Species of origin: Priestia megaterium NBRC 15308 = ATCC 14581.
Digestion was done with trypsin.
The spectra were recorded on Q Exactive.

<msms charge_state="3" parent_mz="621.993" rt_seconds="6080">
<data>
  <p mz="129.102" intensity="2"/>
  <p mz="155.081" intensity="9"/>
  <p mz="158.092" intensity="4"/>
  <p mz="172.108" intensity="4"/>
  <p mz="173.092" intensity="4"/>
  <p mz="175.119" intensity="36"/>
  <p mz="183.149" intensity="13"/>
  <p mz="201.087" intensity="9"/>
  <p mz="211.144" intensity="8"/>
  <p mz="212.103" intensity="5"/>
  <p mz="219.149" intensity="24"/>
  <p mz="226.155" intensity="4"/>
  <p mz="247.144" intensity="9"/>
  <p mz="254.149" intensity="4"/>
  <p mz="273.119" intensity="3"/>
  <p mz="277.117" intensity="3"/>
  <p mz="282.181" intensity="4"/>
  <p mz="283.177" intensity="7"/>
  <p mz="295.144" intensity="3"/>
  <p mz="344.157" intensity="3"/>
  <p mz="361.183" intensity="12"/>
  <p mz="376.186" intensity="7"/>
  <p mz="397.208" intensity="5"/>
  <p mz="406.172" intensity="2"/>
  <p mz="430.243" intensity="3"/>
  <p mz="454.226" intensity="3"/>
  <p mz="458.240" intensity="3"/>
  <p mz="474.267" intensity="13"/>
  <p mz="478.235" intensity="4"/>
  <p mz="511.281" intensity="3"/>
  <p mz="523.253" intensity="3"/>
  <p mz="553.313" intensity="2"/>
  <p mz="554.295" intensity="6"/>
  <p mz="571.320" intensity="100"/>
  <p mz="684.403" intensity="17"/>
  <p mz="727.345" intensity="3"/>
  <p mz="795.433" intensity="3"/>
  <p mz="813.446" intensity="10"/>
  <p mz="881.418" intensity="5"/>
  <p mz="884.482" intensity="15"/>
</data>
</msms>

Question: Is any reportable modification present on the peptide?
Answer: No modification to report.

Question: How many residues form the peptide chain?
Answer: Residue count: 17.

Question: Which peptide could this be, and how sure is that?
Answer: FVEFFGPGVAELPLADR (confidence 99%)

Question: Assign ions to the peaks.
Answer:
- 155.081: int. GP
- 158.092: y1-NH3
- 173.092: int. AE-CO
- 175.119: y1
- 183.149: int. LP-CO
- 201.087: int. AE
- 211.144: int. LP
- 212.103: int. GPG
- 219.149: a2
- 247.144: b2
- 254.149: int. PGV
- 273.119: y2-NH3
- 277.117: int. EF
- 282.181: int. PLA
- 295.144: int. FF
- 344.157: y3-NH3
- 361.183: y3
- 376.186: b3
- 397.208: int. PLAD
- 454.226: int. PGVAE
- 474.267: y4
- 523.253: b4
- 553.313: y5-H2O
- 554.295: y5-NH3
- 571.320: y5
- 684.403: y6
- 727.345: b6
- 795.433: y7-H2O
- 813.446: y7
- 881.418: b8
- 884.482: y8

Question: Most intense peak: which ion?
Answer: The peak at m/z 571.320 is assigned to y5, which represents the last 5 residues (PLADR), charge 1+.